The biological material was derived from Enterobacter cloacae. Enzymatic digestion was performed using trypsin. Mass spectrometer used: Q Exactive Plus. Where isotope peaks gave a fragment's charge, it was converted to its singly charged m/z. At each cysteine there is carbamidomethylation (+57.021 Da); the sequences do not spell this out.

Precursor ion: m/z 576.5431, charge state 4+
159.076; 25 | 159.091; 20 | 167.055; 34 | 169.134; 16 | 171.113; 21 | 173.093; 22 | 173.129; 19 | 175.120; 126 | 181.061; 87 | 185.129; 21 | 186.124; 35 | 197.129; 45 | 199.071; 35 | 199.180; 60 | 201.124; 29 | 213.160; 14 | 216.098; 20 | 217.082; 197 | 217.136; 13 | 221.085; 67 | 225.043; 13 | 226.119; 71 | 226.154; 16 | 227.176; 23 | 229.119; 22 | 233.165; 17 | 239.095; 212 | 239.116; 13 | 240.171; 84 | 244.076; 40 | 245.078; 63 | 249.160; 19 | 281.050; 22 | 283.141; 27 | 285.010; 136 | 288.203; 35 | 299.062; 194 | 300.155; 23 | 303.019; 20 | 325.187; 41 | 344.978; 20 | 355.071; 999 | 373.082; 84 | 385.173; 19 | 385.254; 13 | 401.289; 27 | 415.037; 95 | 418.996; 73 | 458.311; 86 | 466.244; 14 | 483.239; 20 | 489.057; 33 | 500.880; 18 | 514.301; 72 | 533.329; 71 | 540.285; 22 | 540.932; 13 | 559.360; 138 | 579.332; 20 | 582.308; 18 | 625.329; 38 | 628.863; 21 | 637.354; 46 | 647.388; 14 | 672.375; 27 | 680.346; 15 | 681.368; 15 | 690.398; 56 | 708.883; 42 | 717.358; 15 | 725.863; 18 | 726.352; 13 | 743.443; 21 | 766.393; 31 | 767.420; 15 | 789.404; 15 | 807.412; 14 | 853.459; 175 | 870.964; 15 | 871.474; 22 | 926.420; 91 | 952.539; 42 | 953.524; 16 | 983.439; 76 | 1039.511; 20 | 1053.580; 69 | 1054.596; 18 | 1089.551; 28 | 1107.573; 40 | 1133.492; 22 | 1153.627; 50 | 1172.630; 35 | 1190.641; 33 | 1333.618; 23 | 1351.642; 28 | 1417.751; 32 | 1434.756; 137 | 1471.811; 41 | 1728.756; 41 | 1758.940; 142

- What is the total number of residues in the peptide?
  The peptide is 20 residues long.

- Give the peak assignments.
  y1: 175.120
y2: 288.203
y3: 401.289
y4: 458.311
y5: 559.360
y6: 690.398
y7: 853.459
y8: 952.539
y9: 1053.580
y10: 1190.641
y12: 1434.756
y13²⁺: 767.420
y15: 1758.940
b2: 245.078
b12: 1351.642
b13²⁺: 725.863
y10-H2O: 1172.630
y12-NH3: 1417.751
y12-H2O²⁺: 708.883
y15-H2O²⁺: 870.964
y15-NH3²⁺: 871.474
b12-H2O: 1333.618
a2: 217.082
internal PQV: 325.187
internal PFHT: 483.239
internal PFHTV: 582.308

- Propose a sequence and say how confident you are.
  1. DEDGKPQVPFHTVYMTGLIR (confidence 99%)

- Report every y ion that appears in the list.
  y1, y2, y3, y4, y5, y6, y7, y8, y9, y10, y12, y13 and y15.